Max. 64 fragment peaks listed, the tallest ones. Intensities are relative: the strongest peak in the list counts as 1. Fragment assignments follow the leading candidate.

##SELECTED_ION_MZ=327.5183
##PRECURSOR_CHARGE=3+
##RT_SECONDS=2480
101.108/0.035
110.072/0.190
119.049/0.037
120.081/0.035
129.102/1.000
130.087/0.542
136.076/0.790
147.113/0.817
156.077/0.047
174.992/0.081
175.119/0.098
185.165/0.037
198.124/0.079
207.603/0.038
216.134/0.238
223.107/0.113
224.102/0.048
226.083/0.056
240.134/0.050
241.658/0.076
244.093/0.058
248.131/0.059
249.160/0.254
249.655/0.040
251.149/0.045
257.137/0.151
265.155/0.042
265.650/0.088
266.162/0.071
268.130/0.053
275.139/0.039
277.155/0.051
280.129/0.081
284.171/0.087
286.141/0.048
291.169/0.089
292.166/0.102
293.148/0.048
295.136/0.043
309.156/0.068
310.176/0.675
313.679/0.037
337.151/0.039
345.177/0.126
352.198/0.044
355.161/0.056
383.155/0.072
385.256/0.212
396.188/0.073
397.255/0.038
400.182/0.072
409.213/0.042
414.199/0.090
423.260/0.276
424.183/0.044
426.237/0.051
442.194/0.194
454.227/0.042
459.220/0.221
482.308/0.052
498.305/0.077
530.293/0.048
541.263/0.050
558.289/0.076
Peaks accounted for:
| m/z | ion |
|---|---|
| 147.113 | y1 |
| 310.176 | y2 |
| 423.260 | y3 |
| 216.134 | b2 |
| 345.177 | b3 |
| 459.220 | b4 |
| 558.289 | b5 |
| 129.102 | y1-H2O |
| 130.087 | y1-NH3 |
| 292.166 | y2-H2O |
| 293.148 | y2-NH3 |
| 198.124 | b2-H2O |
| 442.194 | b4-NH3 |
| 541.263 | b5-NH3 |
| 530.293 | a5 |
| 226.083 | int(EN-H2O) |
| 244.093 | int(EN) |
| 249.160 | int(LY-CO) |
| 277.155 | int(LY) |
| 101.108 | imm. K |
| 136.076 | imm. Y |
Best candidate: SKENVLYK
Match probability: 0.99
Close rivals: none
Mods: none
Formula: C44H73N11O14
Monoisotopic mass: 979.5338 Da
Intensity explained: 66%
Backbone bonds with an ion: 6 of 7
Taxon: Homo sapiens
Measured neutral mass: 979.533 Da
Order taken from the database: S1-K2

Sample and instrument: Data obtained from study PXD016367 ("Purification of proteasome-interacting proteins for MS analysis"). The sample under study is from Homo sapiens. Sample conditions: strain: HCT116; material: cells; genotype: PSMD6-EGFP-3xFLAG knock-in (homozygous); treatment: formaldehyde cross-linking 0.2%; extract: anti-FLAG pull-down, FLAG peptide elution. Digested with trypsin. Instrument and fragmentation method: Q Exactive, HCD.